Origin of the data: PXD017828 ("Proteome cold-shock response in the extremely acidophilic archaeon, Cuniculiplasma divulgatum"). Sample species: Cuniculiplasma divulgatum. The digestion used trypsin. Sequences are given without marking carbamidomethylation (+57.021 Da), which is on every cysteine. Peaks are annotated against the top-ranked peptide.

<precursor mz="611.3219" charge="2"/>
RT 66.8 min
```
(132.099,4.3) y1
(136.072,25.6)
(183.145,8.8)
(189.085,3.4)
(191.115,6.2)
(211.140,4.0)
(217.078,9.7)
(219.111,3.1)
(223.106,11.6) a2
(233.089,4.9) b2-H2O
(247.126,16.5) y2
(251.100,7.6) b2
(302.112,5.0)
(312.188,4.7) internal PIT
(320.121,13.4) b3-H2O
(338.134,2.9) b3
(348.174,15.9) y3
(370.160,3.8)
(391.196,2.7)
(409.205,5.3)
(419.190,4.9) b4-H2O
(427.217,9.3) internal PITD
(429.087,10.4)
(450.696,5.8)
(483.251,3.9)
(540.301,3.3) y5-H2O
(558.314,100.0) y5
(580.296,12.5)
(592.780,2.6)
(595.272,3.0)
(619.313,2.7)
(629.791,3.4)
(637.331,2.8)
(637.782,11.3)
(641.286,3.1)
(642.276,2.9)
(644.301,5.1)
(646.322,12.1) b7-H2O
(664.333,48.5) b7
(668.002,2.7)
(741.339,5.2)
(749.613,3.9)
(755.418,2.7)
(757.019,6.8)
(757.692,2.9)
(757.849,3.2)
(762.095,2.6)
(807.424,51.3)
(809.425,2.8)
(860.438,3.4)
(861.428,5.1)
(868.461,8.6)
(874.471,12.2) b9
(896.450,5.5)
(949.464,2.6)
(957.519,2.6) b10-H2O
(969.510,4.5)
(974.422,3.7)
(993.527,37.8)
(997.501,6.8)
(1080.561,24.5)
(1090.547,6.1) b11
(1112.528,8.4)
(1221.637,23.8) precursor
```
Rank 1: YSSVGGIPITDL
Estimated confidence: 0.99
Also possible: none
Chemical formula: C55H88N12O19
Error: +0.3 ppm
Intensity explained: 47%
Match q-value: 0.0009
Organism: Cuniculiplasma divulgatum
Observed mass: 1220.629 Da